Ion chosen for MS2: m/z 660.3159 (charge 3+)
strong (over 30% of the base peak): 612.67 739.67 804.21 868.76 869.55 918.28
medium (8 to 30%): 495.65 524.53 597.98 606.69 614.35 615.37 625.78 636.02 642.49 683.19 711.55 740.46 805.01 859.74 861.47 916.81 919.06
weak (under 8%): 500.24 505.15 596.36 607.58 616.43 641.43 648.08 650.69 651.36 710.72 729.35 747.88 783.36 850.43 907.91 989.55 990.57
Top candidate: EIELEDPYEN[Deamidated]MGAQLVK
ID confidence: strong, 90%
Runners-up: EIELEDPYENMGAQ[Deamidated]LVK (very weak, 5%)
Modified residues: deamidation on N10 | Calculated monoisotopic mass: 1977.9241 Da | Intensity explained: 40% | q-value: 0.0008 | Protein: Chaperonin GroEL (groEL, A0A1M5YVS5) | Residues: 58-74 | Species: Butyrivibrio fibrisolvens | Order not shown by the fragments: E1-I2, P7-Y8, N10-M11, A13-K17
Peak labels for the leading candidate:
y9²⁺ or b8²⁺: 495.65
b5-H2O: 596.36
b5: 614.35
y6: 615.37
y6 iso1: 616.43
y11²⁺: 625.78
b11²⁺ or y12²⁺: 683.19
b12²⁺: 711.55
b6: 729.35
y13²⁺: 747.88
y14²⁺: 804.21
y8: 861.47
y15²⁺: 868.76
b16-H2O²⁺: 907.91
b8: 989.55

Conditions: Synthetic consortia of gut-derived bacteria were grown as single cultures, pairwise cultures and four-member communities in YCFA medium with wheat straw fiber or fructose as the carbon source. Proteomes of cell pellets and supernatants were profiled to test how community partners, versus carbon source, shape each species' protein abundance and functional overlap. Experimental condition: medium: YCFA medium. The protein sample was treated with trypsin for digestion. Which fragmentation method? CID. Low-resolution MS/MS; allow 0.5 m/z on fragment masses.